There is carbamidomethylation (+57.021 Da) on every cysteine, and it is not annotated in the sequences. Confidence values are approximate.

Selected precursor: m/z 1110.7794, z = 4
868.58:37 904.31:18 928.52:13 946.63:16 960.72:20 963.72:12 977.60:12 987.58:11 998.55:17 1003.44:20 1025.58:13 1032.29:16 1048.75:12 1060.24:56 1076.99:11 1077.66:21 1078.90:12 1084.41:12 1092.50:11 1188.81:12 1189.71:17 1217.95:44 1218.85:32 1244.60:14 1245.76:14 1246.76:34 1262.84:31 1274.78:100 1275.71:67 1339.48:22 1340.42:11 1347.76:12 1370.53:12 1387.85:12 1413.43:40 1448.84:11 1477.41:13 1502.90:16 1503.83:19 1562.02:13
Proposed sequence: ELKEEHGYFEPQQFENPANPEVHELTTGPELLQ(deam)QFEGK 40%; ELKEEHGYFEPQQFENPANPEVHELTTGPELLQQ(deam)FEGK 35%
Observed mass: 4439.088 Da
Fragment assignments for the first candidate:
868.58 37 ?
904.31 18 ?
928.52 13 ?
946.63 16 b(15)^2 or y(8)-NH3
960.72 20 b(24)^3
963.72 12 y(8)
977.60 12 ?
987.58 11 ?
998.55 17 b(25)^3
1003.44 20 ?
1025.58 13 ?
1032.29 16 b(26)^3
1048.75 12 ?
1060.24 56 ?
1076.99 11 ?
1077.66 21 ?
1078.90 12 ?
1084.41 12 ?
1092.50 11 y(9)
1188.81 12 ?
1189.71 17 y(10)
1217.95 44 y(22)^2
1218.85 32 ?
1244.60 14 b(10)-H2O
1245.76 14 ?
1246.76 34 y(11)
1262.84 31 b(10)
1274.78 100 ?
1275.71 67 ?
1339.48 22 ?
1340.42 11 ?
1347.76 12 y(12)
1370.53 12 ?
1387.85 12 ?
1413.43 40 y(25)^2
1448.84 11 y(13)
1477.41 13 y(26)^2
1502.90 16 ?
1503.83 19 ?
1562.02 13 y(14)

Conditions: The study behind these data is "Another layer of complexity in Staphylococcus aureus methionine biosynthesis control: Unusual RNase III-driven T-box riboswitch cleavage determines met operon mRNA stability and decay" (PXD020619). Organism: Staphylococcus aureus subsp. aureus str. Newman. Recorded for this sample: strain: Newman; material: cells; medium: chemically defined medium without methionine; treatment: methionine addition after methionine deprivation; dose: 10 mM methionine; time: 240 min after methionine addition; method: Orbitrap Elite, label-free. Protease for the digest: trypsin. Fragment ions were generated by CID. Fragment tolerance: 0.5 m/z.